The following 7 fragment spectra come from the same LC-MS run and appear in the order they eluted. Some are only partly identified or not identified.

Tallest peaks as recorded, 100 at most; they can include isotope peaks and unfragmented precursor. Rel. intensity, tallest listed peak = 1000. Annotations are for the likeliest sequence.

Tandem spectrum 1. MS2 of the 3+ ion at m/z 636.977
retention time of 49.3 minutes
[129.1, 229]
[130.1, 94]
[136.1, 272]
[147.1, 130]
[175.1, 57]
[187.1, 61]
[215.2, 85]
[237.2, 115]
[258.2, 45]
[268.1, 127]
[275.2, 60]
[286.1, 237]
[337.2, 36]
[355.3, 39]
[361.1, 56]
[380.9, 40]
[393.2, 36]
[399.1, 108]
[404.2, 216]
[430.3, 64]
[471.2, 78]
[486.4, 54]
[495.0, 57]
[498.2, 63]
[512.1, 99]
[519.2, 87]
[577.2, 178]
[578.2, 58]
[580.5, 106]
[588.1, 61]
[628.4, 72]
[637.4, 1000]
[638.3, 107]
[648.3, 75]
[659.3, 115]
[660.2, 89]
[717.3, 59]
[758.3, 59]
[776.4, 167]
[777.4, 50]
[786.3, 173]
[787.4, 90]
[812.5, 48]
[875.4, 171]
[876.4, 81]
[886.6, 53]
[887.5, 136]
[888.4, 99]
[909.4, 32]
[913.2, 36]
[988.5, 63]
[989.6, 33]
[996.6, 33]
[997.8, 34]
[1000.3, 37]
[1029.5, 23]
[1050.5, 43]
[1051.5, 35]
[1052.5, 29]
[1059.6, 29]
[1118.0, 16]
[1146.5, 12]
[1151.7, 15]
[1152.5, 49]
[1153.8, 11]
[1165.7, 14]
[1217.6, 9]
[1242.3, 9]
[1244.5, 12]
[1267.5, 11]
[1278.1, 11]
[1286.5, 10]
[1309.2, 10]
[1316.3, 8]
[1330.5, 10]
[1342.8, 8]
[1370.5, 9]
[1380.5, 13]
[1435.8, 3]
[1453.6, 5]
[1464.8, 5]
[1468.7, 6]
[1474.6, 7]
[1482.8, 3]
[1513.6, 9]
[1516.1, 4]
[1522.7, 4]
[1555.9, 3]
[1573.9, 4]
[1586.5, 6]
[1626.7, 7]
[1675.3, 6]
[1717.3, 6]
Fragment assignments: 147.1 is y1, 275.2 is y2, 471.2 is y4, 786.3 is y7, 887.5 is y8, 1050.5 is y9, 1151.7 is y10, 361.1 is b3, 659.3 is b5, 758.3 is b6, 430.3 is b7++, 258.2 is y2-NH3, 129.1 is a1 or y1-H2O, 512.1 is b4 or b8++, 136.1 is immonium Y, 787.4 is y7 13C, 888.4 is y8 13C, 1051.5 is y9 13C
Possible identities:
  RGFC(+47.98)FVTYTGEEPVKK: highly likely, 90%
Calculated monoisotopic mass: 1907.9087 Da; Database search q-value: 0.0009; Organism: Xenopus laevis

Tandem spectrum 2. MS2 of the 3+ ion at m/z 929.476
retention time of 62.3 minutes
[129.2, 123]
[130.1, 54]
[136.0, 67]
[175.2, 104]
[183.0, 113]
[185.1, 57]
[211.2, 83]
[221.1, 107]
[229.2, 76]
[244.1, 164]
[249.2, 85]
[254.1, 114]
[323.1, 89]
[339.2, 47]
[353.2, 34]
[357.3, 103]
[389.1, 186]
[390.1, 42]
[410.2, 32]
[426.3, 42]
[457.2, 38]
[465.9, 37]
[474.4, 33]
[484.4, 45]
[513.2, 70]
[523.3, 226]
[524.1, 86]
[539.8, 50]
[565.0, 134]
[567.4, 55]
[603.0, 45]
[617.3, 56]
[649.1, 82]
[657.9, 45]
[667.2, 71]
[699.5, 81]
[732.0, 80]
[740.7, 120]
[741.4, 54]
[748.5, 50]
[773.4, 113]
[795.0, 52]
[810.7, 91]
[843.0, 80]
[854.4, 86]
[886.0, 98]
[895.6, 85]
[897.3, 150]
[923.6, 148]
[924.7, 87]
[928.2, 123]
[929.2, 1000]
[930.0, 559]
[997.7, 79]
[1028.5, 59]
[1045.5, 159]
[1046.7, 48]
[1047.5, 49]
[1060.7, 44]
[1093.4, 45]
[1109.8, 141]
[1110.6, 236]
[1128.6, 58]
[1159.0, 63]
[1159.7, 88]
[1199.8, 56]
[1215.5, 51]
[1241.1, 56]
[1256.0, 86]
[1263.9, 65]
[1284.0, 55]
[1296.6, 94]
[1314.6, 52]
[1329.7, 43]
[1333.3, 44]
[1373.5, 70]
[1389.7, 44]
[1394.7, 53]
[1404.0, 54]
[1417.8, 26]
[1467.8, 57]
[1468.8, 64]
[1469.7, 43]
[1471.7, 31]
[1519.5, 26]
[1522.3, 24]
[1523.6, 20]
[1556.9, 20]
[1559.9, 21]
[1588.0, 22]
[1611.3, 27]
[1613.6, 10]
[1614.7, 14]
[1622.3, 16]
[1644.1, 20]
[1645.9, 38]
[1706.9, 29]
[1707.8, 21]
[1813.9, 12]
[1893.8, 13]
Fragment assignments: 175.2 is y1, 617.3 is y5, 1045.5 is y9, 523.3 is y9++, 1394.7 is y12, 748.5 is y13++, 1110.6 is y20++, 1159.0 is y21++, 773.4 is y21+++, 1329.7 is y24++, 129.2 is b2, 357.3 is b4, 567.4 is b6, 1128.6 is y10-H3PO4, 565.0 is y10-H3PO4++, 1199.8 is y11-H3PO4, 1296.6 is y12-H3PO4, 699.5 is y13-H3PO4++, 1706.9 is y16-H3PO4, 339.2 is b4-H2O, 1644.1 is b17-H3PO4, 810.7 is y23-H3PO4+++ or y22+++, 923.6 is prec-H2O+++
Possible identities:
  AGMPLPSSLKPVITPAT(+79.97)PSEDKNTVR: more likely than not, 65%
  AGMPLPSSLKPVIT(+79.97)PATPSEDKNTVR: less likely, 30%
The peaks do not settle the modification site.

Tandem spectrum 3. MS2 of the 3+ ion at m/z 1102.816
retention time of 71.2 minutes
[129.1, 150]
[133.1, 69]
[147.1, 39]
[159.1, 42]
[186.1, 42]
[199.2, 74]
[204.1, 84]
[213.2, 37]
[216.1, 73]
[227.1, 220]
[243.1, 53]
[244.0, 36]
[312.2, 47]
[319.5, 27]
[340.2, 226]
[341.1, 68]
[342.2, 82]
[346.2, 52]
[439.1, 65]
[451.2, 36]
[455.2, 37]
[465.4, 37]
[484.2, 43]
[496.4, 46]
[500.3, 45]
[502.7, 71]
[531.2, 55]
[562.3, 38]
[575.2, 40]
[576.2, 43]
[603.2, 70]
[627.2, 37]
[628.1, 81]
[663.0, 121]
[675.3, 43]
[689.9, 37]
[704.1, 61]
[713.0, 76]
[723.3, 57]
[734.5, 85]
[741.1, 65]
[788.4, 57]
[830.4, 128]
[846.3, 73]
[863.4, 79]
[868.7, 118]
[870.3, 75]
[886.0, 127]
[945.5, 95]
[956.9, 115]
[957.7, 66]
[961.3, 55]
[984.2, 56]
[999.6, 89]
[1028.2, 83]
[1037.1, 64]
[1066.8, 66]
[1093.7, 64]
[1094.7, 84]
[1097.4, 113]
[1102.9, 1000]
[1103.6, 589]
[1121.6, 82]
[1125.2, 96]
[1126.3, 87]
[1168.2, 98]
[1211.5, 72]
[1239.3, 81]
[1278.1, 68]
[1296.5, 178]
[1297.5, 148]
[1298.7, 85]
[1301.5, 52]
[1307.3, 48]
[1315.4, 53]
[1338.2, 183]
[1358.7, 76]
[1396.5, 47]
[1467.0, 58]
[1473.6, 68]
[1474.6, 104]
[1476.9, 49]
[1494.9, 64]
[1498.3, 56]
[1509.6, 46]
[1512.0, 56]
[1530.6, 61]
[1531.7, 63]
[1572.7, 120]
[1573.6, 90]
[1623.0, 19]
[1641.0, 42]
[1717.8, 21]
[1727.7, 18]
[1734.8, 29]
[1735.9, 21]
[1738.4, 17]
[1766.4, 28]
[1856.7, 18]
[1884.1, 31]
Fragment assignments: 133.1 is y1, 204.1 is y2, 576.2 is y5, 663.0 is y6, 734.5 is y7, 863.4 is y8, 1125.2 is y10, 1239.3 is y11, 1296.5 is y12, 1734.8 is y16, 159.1 is b2, 628.1 is b6, 870.3 is b8, 999.6 is b9, 500.3 is b9++, 1358.7 is b12, 1473.6 is b13, 1572.7 is b14, 186.1 is y2-H2O, 961.3 is y9-NH3, 1717.8 is y16-NH3, 723.3 is b7-H2O, 1126.3 is y10 13C, 1297.5 is y12 13C, 1573.6 is b14 13C, 1735.9 is y16 13C
Possible identities:
  ASKPEDIEEEDDDVPELVGNFDEASKN(+0.98)EAN: highly likely, 95%
Calculated monoisotopic mass: 3305.4219 Da; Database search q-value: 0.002; Organism: Xenopus laevis

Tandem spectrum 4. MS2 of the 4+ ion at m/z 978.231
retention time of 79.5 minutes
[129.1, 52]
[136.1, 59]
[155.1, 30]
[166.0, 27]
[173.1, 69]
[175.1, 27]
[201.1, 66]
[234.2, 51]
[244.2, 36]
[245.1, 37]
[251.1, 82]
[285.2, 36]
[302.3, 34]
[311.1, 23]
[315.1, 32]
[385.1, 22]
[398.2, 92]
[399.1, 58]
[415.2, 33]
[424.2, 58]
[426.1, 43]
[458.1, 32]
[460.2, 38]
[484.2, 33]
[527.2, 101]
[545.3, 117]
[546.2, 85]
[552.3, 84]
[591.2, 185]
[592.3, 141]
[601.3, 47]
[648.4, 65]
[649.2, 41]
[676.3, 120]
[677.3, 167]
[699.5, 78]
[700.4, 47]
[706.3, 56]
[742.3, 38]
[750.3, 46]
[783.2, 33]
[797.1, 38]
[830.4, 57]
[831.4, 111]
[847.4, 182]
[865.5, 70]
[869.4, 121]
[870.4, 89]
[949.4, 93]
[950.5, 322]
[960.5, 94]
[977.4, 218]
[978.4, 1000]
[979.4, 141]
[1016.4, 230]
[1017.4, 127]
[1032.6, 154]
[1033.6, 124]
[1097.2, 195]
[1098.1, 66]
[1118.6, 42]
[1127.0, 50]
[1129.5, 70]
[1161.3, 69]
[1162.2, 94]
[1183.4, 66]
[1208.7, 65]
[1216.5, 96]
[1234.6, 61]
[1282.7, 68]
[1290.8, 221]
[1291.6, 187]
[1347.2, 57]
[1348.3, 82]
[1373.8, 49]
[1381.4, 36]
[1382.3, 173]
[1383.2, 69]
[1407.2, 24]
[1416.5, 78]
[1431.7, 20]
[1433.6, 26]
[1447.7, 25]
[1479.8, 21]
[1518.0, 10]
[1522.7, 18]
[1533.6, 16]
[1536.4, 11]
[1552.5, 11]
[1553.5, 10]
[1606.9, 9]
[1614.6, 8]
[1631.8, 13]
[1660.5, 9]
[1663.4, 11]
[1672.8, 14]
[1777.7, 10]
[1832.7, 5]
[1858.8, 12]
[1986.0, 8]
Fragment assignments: 234.2 is y2, 591.2 is y5, 706.3 is y6, 869.4 is y7, 1016.4 is y8, 1129.5 is y9, 1216.5 is y10, 201.1 is b2, 1183.4 is b10, 797.1 is b14++, 1032.6 is b19++, 1161.3 is b21++, 1290.8 is b24++, 1347.2 is b25++, 1447.7 is b27++, 129.1 is y1-H2O, 311.1 is b3-H2O, 173.1 is a2, 136.1 is immonium Y, 1017.4 is y8 13C
Possible identities:
  LSQYQEPHSLPGVRVDSGIQEGSDISIFYDPM(+15.99)ISK selected as M+1: highly likely, 85%
Calculated monoisotopic mass: 3907.8938 Da; Organism: Xenopus laevis

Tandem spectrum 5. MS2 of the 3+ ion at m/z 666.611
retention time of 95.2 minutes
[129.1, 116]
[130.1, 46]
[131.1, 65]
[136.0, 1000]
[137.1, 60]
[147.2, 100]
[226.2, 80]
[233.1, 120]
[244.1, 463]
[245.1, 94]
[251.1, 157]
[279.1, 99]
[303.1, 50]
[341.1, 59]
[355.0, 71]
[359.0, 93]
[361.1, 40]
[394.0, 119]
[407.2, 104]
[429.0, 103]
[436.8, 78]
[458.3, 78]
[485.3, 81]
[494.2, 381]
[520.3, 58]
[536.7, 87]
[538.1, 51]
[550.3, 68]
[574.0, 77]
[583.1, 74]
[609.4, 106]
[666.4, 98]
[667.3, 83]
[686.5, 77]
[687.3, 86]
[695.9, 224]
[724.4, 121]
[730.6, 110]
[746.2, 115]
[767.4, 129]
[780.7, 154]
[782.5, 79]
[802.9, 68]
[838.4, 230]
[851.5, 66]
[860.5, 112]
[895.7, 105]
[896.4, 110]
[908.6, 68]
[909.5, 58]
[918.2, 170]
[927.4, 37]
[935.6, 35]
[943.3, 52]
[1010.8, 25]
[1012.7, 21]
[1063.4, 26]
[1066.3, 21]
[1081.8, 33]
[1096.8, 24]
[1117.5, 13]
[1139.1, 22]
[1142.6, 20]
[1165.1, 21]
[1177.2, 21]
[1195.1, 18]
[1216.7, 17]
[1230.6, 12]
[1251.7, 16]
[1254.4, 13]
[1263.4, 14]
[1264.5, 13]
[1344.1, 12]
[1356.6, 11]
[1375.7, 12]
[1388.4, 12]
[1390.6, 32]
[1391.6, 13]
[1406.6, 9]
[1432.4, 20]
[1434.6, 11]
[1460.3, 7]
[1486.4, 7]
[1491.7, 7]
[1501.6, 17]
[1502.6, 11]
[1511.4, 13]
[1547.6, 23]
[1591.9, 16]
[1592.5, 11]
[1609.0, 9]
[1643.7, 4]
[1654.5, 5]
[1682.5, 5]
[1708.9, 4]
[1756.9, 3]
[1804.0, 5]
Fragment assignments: 147.2 is y1, 244.1 is y2, 407.2 is y3, 609.4 is y5, 767.4 is y7, 583.1 is y10++, 1390.6 is y12, 695.9 is y12++, 1491.7 is y13, 746.2 is y13++, 802.9 is y14++, 860.5 is y15++, 918.2 is y16++, 279.1 is b2, 394.0 is b3, 494.2 is b8++, 730.6 is b13++, 129.1 is y1-H2O, 226.2 is y2-H2O, 520.3 is y4-H2O, 851.5 is y15-H2O++, 485.3 is b8-H2O++, 686.5 is b12-H2O++, 251.1 is a2, 136.0 is immonium Y, 1391.6 is y12 13C
Possible identities:
  YDDITPEDIMSAAMYPK with a calcium ion in place of two protons (+37.947 Da) (unlocalised): highly likely, 90%

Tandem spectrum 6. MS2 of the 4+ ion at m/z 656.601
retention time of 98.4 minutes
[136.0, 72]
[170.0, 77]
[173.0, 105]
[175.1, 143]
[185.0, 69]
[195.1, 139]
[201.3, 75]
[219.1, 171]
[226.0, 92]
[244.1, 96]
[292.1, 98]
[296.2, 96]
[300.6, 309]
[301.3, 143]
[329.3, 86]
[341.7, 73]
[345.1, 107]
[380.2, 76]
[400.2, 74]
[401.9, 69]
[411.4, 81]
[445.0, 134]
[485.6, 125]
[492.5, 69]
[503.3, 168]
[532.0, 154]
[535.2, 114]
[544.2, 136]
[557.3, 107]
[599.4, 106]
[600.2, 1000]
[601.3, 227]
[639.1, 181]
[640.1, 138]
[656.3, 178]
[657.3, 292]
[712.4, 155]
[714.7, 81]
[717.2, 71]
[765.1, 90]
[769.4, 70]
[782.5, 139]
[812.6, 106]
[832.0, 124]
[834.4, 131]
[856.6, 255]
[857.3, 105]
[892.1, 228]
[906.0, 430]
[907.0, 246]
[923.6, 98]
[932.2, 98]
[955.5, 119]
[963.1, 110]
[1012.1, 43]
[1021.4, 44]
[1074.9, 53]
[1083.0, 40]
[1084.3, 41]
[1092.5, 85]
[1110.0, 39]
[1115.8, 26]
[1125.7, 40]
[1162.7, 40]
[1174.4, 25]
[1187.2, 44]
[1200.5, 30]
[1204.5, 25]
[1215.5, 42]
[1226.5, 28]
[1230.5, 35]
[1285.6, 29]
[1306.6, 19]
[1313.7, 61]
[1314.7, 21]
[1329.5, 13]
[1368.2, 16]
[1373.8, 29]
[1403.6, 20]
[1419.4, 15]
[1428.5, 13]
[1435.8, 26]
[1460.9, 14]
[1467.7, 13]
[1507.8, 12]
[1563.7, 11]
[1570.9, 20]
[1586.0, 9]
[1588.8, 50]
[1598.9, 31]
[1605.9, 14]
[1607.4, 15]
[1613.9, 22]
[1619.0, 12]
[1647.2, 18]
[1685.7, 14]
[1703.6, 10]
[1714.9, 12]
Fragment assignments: 175.1 is y1, 503.3 is y4, 600.2 is y5, 300.6 is y5++, 812.6 is y7, 1570.9 is y13, 834.4 is y14++, 892.1 is y15++, 195.1 is b2, 296.2 is b3, 411.4 is b4, 712.4 is b7, 955.5 is b9, 1507.8 is b13, 856.6 is b15++, 906.0 is b16++, 1012.1 is b18++, 601.3 is y5 13C
Possible identities:
  GHTDSLTQDPLRWFGVLVPQSLR selected as M+1: almost certain, 99%
Calculated monoisotopic mass: 2621.3714 Da; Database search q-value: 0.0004

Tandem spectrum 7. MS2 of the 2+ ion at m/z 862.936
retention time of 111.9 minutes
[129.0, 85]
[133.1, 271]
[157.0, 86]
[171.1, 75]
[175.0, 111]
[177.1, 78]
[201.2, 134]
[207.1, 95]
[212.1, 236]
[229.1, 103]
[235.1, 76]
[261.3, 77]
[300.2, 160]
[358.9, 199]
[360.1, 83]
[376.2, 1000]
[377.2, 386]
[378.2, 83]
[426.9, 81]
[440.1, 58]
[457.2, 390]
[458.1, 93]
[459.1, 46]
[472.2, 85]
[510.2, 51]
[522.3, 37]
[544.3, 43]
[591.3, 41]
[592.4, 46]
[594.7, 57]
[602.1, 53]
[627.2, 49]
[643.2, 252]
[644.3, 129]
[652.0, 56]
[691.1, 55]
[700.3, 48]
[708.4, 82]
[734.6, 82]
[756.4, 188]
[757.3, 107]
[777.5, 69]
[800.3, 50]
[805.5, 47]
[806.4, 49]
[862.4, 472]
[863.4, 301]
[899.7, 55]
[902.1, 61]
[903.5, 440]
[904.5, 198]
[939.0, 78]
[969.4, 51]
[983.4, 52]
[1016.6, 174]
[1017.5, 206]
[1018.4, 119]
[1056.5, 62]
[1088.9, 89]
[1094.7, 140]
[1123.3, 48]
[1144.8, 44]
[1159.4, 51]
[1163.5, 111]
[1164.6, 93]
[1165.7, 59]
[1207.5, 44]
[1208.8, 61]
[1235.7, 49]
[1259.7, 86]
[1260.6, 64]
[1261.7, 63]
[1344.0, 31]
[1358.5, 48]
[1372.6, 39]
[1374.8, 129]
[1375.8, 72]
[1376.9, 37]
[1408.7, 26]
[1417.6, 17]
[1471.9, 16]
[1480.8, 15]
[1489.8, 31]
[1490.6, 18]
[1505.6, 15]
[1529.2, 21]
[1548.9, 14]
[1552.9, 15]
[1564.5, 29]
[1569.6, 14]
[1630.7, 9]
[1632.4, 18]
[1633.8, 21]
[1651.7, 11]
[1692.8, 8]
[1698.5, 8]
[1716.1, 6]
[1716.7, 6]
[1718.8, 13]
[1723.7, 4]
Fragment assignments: 175.0 is y1, 360.1 is y3, 457.2 is y4, 643.2 is y5, 756.4 is y6, 903.5 is y7, 1016.6 is y8, 1163.5 is y9, 1374.8 is y11, 1489.8 is y12, 235.1 is b2, 708.4 is b6, 157.0 is y1-H2O, 229.1 is y2-NH3, 440.1 is y4-NH3, 1259.7 is y10-H2O, 691.1 is b6-NH3, 207.1 is a2, 458.1 is y4 13C, 644.3 is y5 13C, 757.3 is y6 13C, 904.5 is y7 13C, 1164.6 is y9 13C, 1375.8 is y11 13C, 1490.6 is y12 13C
Possible identities:
  SFDPNFLFLWPNAR selected as M+1: almost certain, 99%
Calculated monoisotopic mass: 1722.8518 Da; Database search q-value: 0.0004

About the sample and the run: Sample: Xenopus laevis. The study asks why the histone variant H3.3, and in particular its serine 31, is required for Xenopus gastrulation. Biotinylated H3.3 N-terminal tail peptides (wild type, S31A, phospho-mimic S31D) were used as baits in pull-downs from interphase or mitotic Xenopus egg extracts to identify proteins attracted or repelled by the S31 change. Sample details: material: egg extract; extract: biotinylated H3.3 N-terminal tail peptide pull-down, streptavidin beads. The sample was digested using trypsin. Recorded with HCD fragmentation (instrument: Orbitrap Fusion). Expect fragment mass errors of up to 0.5 m/z.